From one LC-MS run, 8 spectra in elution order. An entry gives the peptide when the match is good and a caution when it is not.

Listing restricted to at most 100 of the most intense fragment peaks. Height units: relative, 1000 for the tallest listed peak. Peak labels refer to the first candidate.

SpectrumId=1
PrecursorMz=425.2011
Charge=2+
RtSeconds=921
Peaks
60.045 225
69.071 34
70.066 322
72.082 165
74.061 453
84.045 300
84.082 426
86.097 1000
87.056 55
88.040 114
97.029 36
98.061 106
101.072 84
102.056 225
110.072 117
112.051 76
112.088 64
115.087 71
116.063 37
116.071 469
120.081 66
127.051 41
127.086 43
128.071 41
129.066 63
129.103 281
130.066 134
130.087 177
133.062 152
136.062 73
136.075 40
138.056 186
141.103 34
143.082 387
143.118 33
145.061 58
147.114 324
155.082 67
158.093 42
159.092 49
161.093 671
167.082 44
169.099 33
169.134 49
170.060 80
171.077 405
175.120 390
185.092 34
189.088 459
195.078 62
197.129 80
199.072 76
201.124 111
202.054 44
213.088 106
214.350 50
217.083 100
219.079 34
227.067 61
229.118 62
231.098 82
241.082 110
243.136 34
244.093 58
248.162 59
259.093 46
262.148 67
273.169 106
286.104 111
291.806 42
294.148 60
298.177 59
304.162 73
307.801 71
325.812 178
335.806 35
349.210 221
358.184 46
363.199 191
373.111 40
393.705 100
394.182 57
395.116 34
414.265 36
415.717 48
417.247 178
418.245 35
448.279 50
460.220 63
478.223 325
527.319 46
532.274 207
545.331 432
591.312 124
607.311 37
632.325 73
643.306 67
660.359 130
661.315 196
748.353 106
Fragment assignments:
  86.097 imm(L/I)
  161.093 a2+
  189.088 b2+
  74.061 a1+
  171.077 b2-H2O+
  175.120 y1+
  84.045 imm(E-H2O)
  60.045 imm(S)
  102.056 imm(E)
  532.274 y4+
  661.315 y5+
  417.247 y3+
  88.040 imm(D)
  748.353 y6+
  304.162 y2+
  643.306 y5-H2O+
  112.088 imm(R-NH3)
  158.093 y1-NH3+
Call: TSEDIER
Confidence in the match: very high
Formula: C33H56N10O16
Error: +0.1 ppm
Bond coverage: 6 of 6
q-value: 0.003
Source protein: Telomere length regulation protein TEL2 homolog (TELO2, Q9Y4R8)
Peptide ends: one end was not made by the enzyme

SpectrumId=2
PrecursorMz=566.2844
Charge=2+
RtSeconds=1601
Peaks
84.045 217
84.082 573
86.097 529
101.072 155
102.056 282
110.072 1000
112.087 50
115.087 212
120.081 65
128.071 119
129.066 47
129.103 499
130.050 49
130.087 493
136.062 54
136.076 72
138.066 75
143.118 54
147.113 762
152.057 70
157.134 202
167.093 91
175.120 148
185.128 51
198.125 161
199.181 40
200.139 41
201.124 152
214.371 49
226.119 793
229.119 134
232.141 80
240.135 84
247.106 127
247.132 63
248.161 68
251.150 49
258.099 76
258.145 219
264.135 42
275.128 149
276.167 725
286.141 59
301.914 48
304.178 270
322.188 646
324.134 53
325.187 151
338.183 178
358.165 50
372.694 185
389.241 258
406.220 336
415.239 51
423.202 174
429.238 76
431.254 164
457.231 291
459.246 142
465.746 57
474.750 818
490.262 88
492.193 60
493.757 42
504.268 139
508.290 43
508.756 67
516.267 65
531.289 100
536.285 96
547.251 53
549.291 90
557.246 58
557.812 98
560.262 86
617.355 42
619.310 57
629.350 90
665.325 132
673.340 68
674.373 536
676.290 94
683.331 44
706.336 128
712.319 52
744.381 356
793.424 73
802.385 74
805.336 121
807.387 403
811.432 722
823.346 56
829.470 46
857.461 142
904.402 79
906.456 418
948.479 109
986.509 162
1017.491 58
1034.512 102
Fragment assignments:
  226.119 b2+
  276.167 y2+
  906.456 y8+
  807.387 y7+
  102.056 imm(E)
  84.045 imm(E-H2O)
  198.125 a2+
  101.072 imm(Q)
  325.187 b3+
  175.120 y1+
  706.336 y6+
  1034.512 y9+
  490.262 y4+
  508.756 y9-H2O++
  1017.491 y9-NH3+
  619.310 y5+
  112.087 imm(R-NH3)
Call: PQVTSEVDTR
Confidence in the match: very high
Formula: C46H78N14O19
Error: -2.2 ppm
Bond coverage: 8 of 9
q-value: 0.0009
Source protein: RAC-beta serine/threonine-protein kinase (AKT2, P31751)

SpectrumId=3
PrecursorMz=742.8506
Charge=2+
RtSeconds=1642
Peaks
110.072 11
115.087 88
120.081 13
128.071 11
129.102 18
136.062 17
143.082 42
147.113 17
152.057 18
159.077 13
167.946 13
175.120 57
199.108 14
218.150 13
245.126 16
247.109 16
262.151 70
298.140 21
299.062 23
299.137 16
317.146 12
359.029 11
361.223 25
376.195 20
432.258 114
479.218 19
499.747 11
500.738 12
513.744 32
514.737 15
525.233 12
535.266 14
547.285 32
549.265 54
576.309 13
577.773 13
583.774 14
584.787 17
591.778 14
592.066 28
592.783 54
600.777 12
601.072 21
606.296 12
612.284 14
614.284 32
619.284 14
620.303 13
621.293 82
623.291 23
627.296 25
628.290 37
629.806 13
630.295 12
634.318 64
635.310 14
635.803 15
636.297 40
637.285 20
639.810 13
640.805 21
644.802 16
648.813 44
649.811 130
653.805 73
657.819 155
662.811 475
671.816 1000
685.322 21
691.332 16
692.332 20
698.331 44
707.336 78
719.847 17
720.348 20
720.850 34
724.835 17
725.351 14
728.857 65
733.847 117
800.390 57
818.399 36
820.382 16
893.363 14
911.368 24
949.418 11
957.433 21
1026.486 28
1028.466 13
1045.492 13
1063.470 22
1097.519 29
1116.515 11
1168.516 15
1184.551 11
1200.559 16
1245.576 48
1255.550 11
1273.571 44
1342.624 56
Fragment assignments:
  671.816 y14++
  662.811 y14-H2O++
  733.847 p-H2O++
  432.258 y4+
  115.087 a2+
  707.336 y15++
  262.151 y2+
  634.318 y6+
  175.120 y1+
  800.390 y8+
  1342.624 y14+
  1245.576 y13+
  698.331 y15-H2O++
  143.082 b2+
  547.285 y5+
  614.284 y13-H2O++
  361.223 y3+
  623.291 y13++
  685.322 b8+
  298.140 int APE
  245.126 y2-NH3+
  514.737 y11-NH3++
  199.108 int TP
  1028.466 y11-NH3+
  159.077 int AS
  1045.492 y11+
  317.146 int ASGT
Call: AAPEASGTPS(-h2o)SDAVSR
Confidence in the match: low
Other candidates: AAPEASGT(-h2o)PSSDAVSR (very low); AAPEAS(-h2o)GTPSSDAVSR (very low)
Source protein: Coronin-1A (CORO1A, P31146)

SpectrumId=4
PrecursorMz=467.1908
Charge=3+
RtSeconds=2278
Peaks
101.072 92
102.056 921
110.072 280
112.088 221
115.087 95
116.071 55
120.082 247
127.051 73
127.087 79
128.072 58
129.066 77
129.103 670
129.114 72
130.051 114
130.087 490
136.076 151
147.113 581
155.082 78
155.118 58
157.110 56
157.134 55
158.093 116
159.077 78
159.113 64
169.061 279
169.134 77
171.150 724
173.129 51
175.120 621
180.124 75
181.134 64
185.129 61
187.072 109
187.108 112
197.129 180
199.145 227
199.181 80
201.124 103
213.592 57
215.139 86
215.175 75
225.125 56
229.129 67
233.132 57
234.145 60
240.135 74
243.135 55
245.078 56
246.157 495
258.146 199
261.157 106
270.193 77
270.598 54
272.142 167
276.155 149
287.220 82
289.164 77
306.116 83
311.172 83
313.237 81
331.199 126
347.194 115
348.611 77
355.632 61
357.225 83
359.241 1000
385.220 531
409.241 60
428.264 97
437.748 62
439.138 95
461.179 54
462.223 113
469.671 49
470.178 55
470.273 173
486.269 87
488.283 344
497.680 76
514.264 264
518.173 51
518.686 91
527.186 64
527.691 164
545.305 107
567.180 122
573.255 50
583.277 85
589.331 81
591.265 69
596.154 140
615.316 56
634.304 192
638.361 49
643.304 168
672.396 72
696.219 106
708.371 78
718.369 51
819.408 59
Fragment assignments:
  102.056 imm(E)
  129.103 y1-H2O+
  147.113 y1+
  385.220 b3+
  130.087 y1-NH3+
  514.264 b4+
  112.088 imm(R-NH3)
  258.146 y2-H2O+
  276.155 y2+
  347.194 y3+
  462.223 y4+
  696.219 b5+
  486.269 a4+
  357.225 a3+
  127.087 b2-NH3++
  348.611 b5++
  270.193 b2+
  129.114 a1+
  591.265 y5+
  527.186 b8++
  461.179 p-H2O+++
  573.255 y5-H2O+
  469.671 b7++
Call: RLDEELEDAEK plus an iron(III) ion in place of three protons (+52.911 Da), site not determined
Confidence in the match: high
Source protein: 26S proteasome non-ATPase regulatory subunit 6 (PSMD6, Q15008)

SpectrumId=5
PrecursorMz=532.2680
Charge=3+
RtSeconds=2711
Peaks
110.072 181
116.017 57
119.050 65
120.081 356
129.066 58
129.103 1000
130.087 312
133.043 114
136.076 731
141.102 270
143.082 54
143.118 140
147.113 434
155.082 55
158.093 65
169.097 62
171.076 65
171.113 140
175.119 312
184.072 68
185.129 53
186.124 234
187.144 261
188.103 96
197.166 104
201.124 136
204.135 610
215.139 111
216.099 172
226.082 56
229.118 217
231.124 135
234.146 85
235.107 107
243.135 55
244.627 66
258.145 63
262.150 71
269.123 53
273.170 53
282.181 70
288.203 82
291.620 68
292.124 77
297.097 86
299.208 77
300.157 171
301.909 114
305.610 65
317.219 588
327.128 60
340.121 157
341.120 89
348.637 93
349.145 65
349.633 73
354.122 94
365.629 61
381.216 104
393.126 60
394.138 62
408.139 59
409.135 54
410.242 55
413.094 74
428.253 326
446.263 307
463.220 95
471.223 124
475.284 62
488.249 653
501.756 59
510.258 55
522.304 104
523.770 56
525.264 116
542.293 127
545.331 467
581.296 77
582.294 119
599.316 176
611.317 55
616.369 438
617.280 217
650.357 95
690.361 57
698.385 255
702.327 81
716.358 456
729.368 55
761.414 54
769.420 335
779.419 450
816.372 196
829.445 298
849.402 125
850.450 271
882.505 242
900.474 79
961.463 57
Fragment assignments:
  129.103 y1-H2O+
  136.076 imm(Y)
  204.135 y2+
  317.219 y3+
  545.331 y5+
  616.369 y6+
  147.113 y1+
  428.253 b3+
  130.087 y1-NH3+
  446.263 y4+
  141.102 b2-H2O++
  186.124 b1+
  816.372 b6+
  300.157 int AVE
  542.293 b4+
  525.264 b4-NH3+
  133.043 imm(C(cam))
  381.216 y7-H2O++
  463.220 int YAVE
  702.327 b5+
  299.208 b2+
  282.181 b2-NH3+
  410.242 b3-H2O+
  273.170 y5++
Call: (cam)-KIENC(cam)NYAVELGK
Confidence in the match: moderate

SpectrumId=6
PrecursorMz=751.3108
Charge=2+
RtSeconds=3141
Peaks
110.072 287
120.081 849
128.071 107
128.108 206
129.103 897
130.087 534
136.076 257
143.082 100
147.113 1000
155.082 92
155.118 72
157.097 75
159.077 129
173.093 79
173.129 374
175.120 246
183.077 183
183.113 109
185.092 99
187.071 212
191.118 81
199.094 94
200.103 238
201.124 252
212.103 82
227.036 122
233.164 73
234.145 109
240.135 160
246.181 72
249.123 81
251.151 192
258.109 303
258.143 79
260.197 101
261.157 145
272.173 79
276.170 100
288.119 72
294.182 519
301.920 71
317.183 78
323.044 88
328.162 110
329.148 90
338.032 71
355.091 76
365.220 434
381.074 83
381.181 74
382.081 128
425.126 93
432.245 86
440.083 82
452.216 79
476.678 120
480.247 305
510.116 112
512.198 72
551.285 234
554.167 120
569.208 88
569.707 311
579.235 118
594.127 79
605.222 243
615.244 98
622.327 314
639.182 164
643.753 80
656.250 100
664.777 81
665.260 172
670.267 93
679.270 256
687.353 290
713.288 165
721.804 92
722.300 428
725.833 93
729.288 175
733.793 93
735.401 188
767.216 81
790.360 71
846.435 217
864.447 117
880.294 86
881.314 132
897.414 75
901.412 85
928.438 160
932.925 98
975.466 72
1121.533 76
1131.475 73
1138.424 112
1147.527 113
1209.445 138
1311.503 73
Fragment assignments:
  147.113 y1+
  129.103 y1-H2O+
  120.081 imm(F)
  130.087 y1-NH3+
  294.182 y2+
  365.220 y3+
  622.327 y6+
  480.247 y4+
  258.109 int AAD
  200.103 b2+
  551.285 y5+
  846.435 y8-H2O+
  735.401 y7+
  183.077 b2-NH3+
  864.447 y8+
  510.116 b4+
  328.162 b3+
  276.170 y2-H2O+
  329.148 int AADA
  880.294 b7+
  767.216 b6+
Call: AQQEQELAADAFK with an iron(III) ion in place of three protons (+52.911 Da) (unlocalised)
Confidence in the match: high
Source protein: Glucosidase 2 subunit beta (PRKCSH, P14314)

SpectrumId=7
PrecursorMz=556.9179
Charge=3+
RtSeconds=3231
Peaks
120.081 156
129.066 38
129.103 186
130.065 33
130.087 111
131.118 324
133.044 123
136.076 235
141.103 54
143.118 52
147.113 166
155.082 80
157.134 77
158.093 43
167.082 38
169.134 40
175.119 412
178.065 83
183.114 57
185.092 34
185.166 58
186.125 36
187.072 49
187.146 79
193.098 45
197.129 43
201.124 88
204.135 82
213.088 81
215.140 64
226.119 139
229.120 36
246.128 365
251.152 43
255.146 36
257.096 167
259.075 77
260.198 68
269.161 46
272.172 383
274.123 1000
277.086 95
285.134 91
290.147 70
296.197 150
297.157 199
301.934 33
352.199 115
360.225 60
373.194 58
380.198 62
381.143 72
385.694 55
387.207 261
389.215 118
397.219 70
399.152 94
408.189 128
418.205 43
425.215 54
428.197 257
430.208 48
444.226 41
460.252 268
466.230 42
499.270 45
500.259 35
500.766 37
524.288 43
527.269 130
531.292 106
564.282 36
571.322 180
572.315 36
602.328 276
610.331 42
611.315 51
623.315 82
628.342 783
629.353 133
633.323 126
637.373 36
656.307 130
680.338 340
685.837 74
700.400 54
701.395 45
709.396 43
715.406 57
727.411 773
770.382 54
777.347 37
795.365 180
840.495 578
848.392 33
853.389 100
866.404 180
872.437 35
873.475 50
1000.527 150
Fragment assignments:
  274.123 int AAM
  175.119 y1+
  680.338 y6+
  460.252 y4+
  428.197 b5+
  136.076 imm(Y)
  297.157 b4+
  866.404 y8+
  795.365 y7+
  226.119 b3+
  656.307 b7+
  527.269 b6+
  389.215 y3+
  623.315 y5+
  155.082 b2+
  290.147 y2+
  373.194 int AAMV
  269.161 a4+
  499.270 a6+
  158.093 y1-NH3+
  848.392 y8-H2O+
Call: PGAAMVEM(ox)ADGYAVDR
Confidence in the match: very high
Formula: C69H109N19O25S2
Error: +2.1 ppm
Bond coverage: 14 of 15
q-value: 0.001
Source protein: Heterogeneous nuclear ribonucleoprotein L (HNRNPL, P14866)

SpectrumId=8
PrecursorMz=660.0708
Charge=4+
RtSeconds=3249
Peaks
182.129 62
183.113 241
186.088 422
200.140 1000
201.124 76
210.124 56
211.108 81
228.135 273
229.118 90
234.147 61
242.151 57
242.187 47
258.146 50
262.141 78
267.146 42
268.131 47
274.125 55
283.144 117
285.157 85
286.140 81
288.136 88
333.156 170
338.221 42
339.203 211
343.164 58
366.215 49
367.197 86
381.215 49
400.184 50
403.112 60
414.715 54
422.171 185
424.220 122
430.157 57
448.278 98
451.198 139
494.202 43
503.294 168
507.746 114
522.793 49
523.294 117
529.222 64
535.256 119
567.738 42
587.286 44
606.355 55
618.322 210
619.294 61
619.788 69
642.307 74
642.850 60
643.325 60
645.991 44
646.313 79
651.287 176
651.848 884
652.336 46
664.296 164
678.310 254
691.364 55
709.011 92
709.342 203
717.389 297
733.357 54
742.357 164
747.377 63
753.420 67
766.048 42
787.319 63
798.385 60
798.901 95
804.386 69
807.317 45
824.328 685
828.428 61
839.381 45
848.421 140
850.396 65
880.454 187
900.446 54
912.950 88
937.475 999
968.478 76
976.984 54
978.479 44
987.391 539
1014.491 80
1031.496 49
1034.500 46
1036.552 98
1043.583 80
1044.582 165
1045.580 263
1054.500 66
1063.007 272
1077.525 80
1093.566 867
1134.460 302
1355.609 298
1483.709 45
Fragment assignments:
  200.140 a2+
  1355.609 y12+
  228.135 b2+
  1063.007 y19++
  678.310 y12++
  709.342 y19+++ iso1
  742.357 y13++
  507.746 y9++
  448.278 y4+
  798.901 y14++
  709.011 y19+++
  912.950 y16++
  211.108 b2-NH3+
  286.140 int IDG
  1014.491 y9+
  968.478 y17-NH3++
  1054.500 y19-NH3++
  828.428 y7+
  343.164 b3+
  430.157 int GDQE
  210.124 b2-H2O+
  691.364 y6+
  733.357 y13-H2O++
  976.984 y17++
  414.715 y7++
  400.184 b4+
  242.187 y2-H2O+
  1034.500 y18++
  1483.709 y13+
Call: NIDGIGDQEVIKPEN(deam)GEHQDSTLK
Confidence in the match: high
Formula: C110H177N31O44
Error: -0.9 ppm
Bond coverage: 14 of 23
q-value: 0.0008
Source protein: Putative E3 ubiquitin-protein ligase UBR7 (UBR7, Q8N806)

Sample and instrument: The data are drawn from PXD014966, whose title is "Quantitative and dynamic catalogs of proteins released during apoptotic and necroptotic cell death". Organism: Homo sapiens. Experimental condition: time: 7 h; method: label-free. Protein cleavage by trypsin. MS/MS fragmentation: HCD.